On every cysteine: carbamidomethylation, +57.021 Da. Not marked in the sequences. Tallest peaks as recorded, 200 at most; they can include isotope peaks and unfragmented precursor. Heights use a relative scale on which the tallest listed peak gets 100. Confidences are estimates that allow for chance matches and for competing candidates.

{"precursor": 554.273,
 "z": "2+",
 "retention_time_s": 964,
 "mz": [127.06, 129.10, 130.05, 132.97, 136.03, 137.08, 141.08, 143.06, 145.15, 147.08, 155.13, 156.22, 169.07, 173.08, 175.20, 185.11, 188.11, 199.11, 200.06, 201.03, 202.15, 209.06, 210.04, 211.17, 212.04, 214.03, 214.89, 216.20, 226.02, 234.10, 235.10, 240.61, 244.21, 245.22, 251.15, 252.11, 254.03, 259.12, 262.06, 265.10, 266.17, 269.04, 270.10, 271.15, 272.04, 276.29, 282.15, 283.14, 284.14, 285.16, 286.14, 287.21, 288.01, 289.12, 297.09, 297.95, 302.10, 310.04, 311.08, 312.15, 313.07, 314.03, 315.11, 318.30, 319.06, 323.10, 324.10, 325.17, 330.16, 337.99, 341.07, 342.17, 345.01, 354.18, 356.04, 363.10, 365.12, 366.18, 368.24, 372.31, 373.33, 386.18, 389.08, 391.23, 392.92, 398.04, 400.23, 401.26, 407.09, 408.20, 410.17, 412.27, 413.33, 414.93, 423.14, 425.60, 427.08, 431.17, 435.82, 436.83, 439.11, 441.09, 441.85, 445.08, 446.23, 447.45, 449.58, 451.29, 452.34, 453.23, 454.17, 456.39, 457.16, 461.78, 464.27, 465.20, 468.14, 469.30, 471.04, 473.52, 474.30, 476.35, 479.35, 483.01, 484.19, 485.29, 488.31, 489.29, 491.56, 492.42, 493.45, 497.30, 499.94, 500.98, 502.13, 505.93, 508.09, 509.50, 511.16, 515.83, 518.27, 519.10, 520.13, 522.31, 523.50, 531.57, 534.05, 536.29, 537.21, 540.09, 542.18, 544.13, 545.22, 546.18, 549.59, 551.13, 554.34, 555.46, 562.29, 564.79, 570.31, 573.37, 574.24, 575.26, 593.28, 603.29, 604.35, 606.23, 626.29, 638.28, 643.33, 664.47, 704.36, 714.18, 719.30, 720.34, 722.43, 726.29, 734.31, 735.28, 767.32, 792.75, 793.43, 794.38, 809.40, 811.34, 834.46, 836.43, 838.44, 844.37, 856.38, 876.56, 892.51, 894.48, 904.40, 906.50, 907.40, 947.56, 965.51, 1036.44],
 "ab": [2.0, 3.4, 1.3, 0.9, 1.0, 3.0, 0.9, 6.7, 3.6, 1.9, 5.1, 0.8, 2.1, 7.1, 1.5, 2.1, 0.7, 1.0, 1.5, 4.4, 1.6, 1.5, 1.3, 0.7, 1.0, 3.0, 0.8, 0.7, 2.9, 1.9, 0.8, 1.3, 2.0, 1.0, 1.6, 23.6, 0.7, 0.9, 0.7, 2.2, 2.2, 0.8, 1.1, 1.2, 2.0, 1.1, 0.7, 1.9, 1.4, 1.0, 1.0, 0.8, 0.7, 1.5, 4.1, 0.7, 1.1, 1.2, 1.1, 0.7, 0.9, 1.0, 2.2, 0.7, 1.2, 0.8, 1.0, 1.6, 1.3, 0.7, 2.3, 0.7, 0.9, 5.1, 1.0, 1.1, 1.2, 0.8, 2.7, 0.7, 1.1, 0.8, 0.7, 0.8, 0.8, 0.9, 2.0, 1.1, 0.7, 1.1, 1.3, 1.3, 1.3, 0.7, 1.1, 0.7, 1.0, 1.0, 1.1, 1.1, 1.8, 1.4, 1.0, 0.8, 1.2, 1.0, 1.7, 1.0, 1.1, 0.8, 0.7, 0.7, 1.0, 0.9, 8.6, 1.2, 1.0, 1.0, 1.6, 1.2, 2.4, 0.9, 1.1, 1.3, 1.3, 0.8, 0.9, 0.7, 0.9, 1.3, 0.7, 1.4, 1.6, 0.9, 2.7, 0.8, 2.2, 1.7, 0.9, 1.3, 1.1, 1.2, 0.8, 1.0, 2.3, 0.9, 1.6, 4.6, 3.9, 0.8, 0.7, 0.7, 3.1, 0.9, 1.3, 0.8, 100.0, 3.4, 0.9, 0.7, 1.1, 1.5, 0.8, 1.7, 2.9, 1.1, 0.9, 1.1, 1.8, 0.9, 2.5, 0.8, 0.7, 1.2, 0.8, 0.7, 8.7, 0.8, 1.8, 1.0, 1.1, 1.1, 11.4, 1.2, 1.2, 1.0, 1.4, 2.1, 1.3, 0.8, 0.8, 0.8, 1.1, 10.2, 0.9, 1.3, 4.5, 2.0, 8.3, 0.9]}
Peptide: AAATAEEPDPK(+8)
Chance of being right: 99%
Mods: a heavy SILAC label on K11 | Elemental formula: C40[13C]6H74N10[15N]2O19 | Matched intensity: 24% | Backbone bonds with an ion: 8 of 10 | Protein match: Nucleosome assembly protein 1-like 4 (NAP1L4, Q99733) | Species: Homo sapiens | Measured neutral mass: 1106.531 Da
Marked peaks: y2+ (252.11) | y7+ (793.43) | y8+ (894.48) | y6+ (722.43) | y4+ (464.27) | y9+ (965.51) | b2+ (143.06) | y1+ (155.13) | p-H2O++ (545.22) | b3+ (214.03) | y1-H2O+ (137.08) | y5+ (593.28) | b5-H2O+ (368.24) | b4+ (315.11) | b7-H2O+ (626.29) | y7+ isotope (794.38) | y4+ isotope (465.20) | b9+ (856.38) | b5+ (386.18) | y6-H2O+ (704.36)

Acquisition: organism=Homo sapiens. The sample: strain: HEK293 Flp-In T-REx; material: whole cell lysate; medium: SILAC DMEM high glucose with 10% dialyzed FBS; time: 72 h after siRNA transfection; silac mix: TRABD siRNA versus non-targeting siRNA. The digestion used trypsin. These are HCD spectra acquired on Orbitrap Ascend. Expect fragment mass errors of up to 0.5 m/z.